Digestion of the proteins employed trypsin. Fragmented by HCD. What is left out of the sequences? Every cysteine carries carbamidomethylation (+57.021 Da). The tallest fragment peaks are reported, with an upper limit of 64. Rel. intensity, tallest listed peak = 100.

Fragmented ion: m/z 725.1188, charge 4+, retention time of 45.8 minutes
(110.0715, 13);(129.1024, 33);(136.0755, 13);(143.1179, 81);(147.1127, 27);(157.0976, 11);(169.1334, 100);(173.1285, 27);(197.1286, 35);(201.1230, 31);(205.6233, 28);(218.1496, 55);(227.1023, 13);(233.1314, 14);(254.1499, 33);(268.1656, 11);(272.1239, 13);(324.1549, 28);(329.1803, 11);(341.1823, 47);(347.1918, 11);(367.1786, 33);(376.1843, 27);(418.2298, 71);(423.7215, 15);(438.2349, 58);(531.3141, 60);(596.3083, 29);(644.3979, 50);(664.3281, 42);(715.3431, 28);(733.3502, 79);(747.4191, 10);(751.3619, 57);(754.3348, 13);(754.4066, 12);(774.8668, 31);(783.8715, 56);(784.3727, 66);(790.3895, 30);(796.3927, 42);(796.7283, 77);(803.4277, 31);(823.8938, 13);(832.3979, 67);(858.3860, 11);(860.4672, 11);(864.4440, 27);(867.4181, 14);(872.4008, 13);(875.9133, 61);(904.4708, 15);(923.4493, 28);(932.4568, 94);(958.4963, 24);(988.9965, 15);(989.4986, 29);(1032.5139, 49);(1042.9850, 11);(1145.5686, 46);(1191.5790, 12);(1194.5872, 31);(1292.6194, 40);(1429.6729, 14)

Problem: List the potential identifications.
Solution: GLPVGSPPESIISPHHTSEDSELIAEAK
Certainty: confident

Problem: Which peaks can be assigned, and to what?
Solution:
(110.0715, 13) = immonium H;(129.1024, 33) = y1-H2O;(136.0755, 13) = ?;(143.1179, 81) = a2;(147.1127, 27) = y1;(157.0976, 11) = internal VG;(169.1334, 100) = internal PV-CO;(173.1285, 27) = ?;(197.1286, 35) = internal PV;(201.1230, 31) = y2-NH3;(205.6233, 28) = ?;(218.1496, 55) = y2;(227.1023, 13) = internal PE;(233.1314, 14) = ?;(254.1499, 33) = internal PVG;(268.1656, 11) = b3;(272.1239, 13) = internal AEA;(324.1549, 28) = internal PPE;(329.1803, 11) = y3-H2O;(341.1823, 47) = internal PVGS;(347.1918, 11) = y3;(367.1786, 33) = ?;(376.1843, 27) = ?;(418.2298, 71) = y4;(423.7215, 15) = ?;(438.2349, 58) = internal PVGSP;(531.3141, 60) = y5;(596.3083, 29) = ?;(644.3979, 50) = y6;(664.3281, 42) = ?;(715.3431, 28) = y13^2;(733.3502, 79) = ?;(747.4191, 10) = ?;(751.3619, 57) = ?;(754.3348, 13) = ?;(754.4066, 12) = ?;(774.8668, 31) = y14-H2O^2;(783.8715, 56) = y14^2;(784.3727, 66) = y14^2 13C;(790.3895, 30) = ?;(796.3927, 42) = y22^3;(796.7283, 77) = y22^3 13C;(803.4277, 31) = b16^2;(823.8938, 13) = y15-NH3^2;(832.3979, 67) = y15^2;(858.3860, 11) = ?;(860.4672, 11) = y8;(864.4440, 27) = ?;(867.4181, 14) = ?;(872.4008, 13) = ?;(875.9133, 61) = y16^2;(904.4708, 15) = ?;(923.4493, 28) = y17-H2O^2;(932.4568, 94) = y17^2;(958.4963, 24) = ?;(988.9965, 15) = y18^2;(989.4986, 29) = y18^2 13C;(1032.5139, 49) = y19^2;(1042.9850, 11) = ?;(1145.5686, 46) = y21^2;(1191.5790, 12) = y11;(1194.5872, 31) = ?;(1292.6194, 40) = y12;(1429.6729, 14) = y13

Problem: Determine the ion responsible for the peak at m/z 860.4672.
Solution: The annotation at m/z 860.4672 is y8, which stands for the last 8 residues (SELIAEAK), charge 1+.

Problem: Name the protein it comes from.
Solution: Utrophin (UTRN, P46939, Homo sapiens), residues 3292 to 3319.

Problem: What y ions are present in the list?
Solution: y1, y2, y3, y4, y5, y6, y8, y11, y12, y13, y14, y15, y16, y17, y18, y19, y21 and y22.